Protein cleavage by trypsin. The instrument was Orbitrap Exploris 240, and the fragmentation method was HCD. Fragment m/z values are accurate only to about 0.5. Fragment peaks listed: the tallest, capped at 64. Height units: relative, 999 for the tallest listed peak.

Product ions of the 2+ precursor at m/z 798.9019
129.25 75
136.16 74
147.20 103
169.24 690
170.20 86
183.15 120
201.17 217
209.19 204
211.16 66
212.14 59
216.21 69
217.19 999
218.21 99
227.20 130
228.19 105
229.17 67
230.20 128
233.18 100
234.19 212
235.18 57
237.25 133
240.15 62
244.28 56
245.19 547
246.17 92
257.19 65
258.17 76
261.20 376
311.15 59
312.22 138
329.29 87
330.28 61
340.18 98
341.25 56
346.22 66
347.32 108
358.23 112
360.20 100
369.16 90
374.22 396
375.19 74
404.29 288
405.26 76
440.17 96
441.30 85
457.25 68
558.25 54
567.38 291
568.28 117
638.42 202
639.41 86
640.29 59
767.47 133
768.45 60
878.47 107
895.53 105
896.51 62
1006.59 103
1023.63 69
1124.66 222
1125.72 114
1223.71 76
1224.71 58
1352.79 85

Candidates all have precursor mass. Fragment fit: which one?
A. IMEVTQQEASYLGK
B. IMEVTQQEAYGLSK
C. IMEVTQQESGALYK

B; IMEVTQQEAYGLSK. b and y ions matched: 11 for A, 14 for B and 10 for C.

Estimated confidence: 99%
Peak labels: 147.20 -> y1 +K, 234.19 -> y2 +S, 347.32 -> y3 +L, 404.29 -> y4 +G, 567.38 -> y5 +Y, 638.42 -> y6 +A, 767.47 -> y7 +E, 895.53 -> y8 +Q, 1023.63 -> y9 +Q, 1124.66 -> y10 +T, 1223.71 -> y11 +V, 1352.79 -> y12 +E, 245.19 -> b2 +IM, 374.22 -> b3 +E, 129.25 -> y1-H2O, 216.21 -> y2-H2O, 329.29 -> y3-H2O, 878.47 -> y8-NH3, 1006.59 -> y9-NH3, 227.20 -> b2-H2O, 217.19 -> a2, 346.22 -> a3, 136.16 -> imm. Y, 375.19 -> b3 iso1, 405.26 -> y4 iso1, 568.28 -> y5 iso1, 639.41 -> y6 iso1, 768.45 -> y7 iso1, 896.51 -> y8 iso1, 1125.72 -> y10 iso1, 1224.71 -> y11 iso1